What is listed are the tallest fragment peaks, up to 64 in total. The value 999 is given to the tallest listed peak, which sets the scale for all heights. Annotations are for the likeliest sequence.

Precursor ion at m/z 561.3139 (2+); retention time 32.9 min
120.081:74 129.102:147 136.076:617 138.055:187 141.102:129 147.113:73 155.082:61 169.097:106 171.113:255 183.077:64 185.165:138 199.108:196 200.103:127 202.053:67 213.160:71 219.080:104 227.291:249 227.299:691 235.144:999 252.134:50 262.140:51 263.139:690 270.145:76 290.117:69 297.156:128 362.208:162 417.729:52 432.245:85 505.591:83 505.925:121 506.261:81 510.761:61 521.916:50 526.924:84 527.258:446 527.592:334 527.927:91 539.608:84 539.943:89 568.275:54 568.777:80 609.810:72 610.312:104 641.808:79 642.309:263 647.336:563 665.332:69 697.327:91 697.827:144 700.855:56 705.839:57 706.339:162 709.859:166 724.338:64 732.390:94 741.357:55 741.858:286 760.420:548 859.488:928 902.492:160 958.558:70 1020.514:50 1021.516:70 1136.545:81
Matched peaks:
y1-H2O: 129.102
Imm-Y: 136.076
y1: 147.113
int(GL): 171.113
int(VI-CO): 185.165
int(VI): 213.160
a2: 235.144
y2: 262.140
b2: 263.139
b3: 362.208
y4: 432.245
y6: 647.336
y7: 760.420
y8: 859.488
y9: 958.558
First choice: YVVISQGLDK
Reliability: 99%
Precursor error: +0.4 ppm | Cleavages seen: 7 of 9 | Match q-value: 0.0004 | Protein: Prolow-density lipoprotein receptor-related protein 1 (LRP1, Q07954) | Protein positions: 2000-2009 | Organism: Homo sapiens | Observed mass: 1120.613 Da | Order not fixed by the main ion series: S5-Q6, G7-L8

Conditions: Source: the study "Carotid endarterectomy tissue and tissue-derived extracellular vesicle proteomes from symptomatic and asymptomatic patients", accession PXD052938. Organism: Homo sapiens. The digest was prepared with trypsin. Peptides were fragmented with HCD and the spectra were recorded on Orbitrap Exploris 480.